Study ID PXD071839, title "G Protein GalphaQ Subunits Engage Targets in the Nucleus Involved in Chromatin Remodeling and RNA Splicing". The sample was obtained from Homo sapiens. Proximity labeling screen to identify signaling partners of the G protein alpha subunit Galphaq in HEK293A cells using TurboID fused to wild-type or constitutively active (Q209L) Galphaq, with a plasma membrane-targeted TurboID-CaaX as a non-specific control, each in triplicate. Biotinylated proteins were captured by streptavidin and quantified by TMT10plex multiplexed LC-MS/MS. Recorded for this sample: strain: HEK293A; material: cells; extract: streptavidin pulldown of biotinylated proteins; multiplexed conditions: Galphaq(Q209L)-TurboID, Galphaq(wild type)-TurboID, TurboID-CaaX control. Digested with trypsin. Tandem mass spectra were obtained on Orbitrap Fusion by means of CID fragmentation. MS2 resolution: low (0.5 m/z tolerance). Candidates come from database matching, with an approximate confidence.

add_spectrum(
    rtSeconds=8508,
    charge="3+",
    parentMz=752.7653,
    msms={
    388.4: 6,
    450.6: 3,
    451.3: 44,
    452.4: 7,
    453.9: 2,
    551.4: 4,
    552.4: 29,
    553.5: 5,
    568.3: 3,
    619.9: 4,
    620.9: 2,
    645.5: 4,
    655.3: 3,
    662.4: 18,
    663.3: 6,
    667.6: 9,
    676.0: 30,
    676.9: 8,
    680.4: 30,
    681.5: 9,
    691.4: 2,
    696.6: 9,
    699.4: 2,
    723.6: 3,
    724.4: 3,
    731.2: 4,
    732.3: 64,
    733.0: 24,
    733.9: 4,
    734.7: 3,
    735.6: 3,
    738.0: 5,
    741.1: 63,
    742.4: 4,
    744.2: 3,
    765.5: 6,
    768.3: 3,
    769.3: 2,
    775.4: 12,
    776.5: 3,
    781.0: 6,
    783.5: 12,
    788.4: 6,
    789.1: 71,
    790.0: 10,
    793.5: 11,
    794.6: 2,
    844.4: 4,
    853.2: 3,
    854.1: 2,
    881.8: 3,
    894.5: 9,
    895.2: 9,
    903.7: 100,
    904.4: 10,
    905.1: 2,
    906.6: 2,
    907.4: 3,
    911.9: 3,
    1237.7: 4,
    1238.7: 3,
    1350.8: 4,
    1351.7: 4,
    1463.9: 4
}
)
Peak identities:
451.3 y1
552.4 y2
680.4 y3
793.5 y4
906.6 y5
453.9 y5²⁺
781.0 y12²⁺
696.6 b3
783.5 b4
1237.7 b9
1350.8 b10
676.0 b10²⁺
1463.9 b11
732.3 b11²⁺
789.1 b12²⁺
903.7 b14²⁺
662.4 y3-H2O
775.4 y4-H2O
765.5 b4-H2O
553.5 y2+i
663.3 y3-H2O+i
681.5 y3+i
794.6 y4+i
1238.7 b9+i
1351.7 b10+i
Proposed sequence: (+304.21)-FMLSPGNADILIQTK(+304.21) (confidence 0.99)
Modifications: a TMTpro tag on the N-terminus and a TMTpro tag on K15; Molecular formula: C90[13C]14H172N20[15N]4O28S; Monoisotopic mass: 2255.2845 Da; Precursor mass error: -4.6 ppm; Protein match: Inositol 1,4,5-trisphosphate-gated calcium channel ITPR2 (ITPR2, Q14571); Residues: 655-669; Observed mass: 2255.274 Da; Residues whose order the peaks leave open: F1-L3, P5-D9